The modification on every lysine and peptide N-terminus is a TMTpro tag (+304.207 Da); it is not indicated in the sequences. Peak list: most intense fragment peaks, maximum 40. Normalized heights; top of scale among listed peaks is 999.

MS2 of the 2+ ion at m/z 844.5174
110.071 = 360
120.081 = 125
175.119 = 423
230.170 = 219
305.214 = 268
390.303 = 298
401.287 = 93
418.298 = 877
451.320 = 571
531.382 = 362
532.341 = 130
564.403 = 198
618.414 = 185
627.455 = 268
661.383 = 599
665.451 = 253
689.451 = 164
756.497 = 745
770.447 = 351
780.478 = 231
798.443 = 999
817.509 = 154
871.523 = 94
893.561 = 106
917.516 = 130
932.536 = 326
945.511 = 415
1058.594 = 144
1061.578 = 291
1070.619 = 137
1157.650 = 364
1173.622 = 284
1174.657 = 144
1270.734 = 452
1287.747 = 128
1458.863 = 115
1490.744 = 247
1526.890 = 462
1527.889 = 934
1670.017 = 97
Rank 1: LLSAQDEILLLR
Confidence: 0.99
Mods: only the fixed ones | Calculated mass: 1687.0205 Da | Error: -0.1 ppm | Share of listed intensity explained: 45% | Backbone bonds with an ion: 10 of 11 | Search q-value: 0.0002 | Protein: Sarcolemmal membrane-associated protein (Slmap, Q3URD3) | Organism: Mus musculus | Precursor neutral mass: 1687.020 Da | Order taken from the database: none
Ion assignments: 418.298 -> b1, 756.497 -> y6, 1270.734 -> y11, 175.119 -> y1, 1157.650 -> y10, 531.382 -> b2, 932.536 -> b6, 390.303 -> a1, 1061.578 -> b7, 305.214 -> tag ion, 627.455 -> y5, 618.414 -> b3, 689.451 -> b4, 817.509 -> b5, 1174.657 -> b8, 1070.619 -> y9, 1287.747 -> b9, 871.523 -> y7, 401.287 -> y3

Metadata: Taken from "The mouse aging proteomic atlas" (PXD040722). Sample organism: Mus musculus. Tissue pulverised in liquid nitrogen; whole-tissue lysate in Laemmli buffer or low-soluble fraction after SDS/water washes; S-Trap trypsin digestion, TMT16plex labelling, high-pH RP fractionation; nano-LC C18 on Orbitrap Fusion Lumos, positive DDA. Conditions of this sample: strain: C57BL/6J; genotype: wild type; mixed in run: ages 6, 15, 24 and 30 months. Digestion protease: trypsin. Instrument = Orbitrap Fusion Lumos.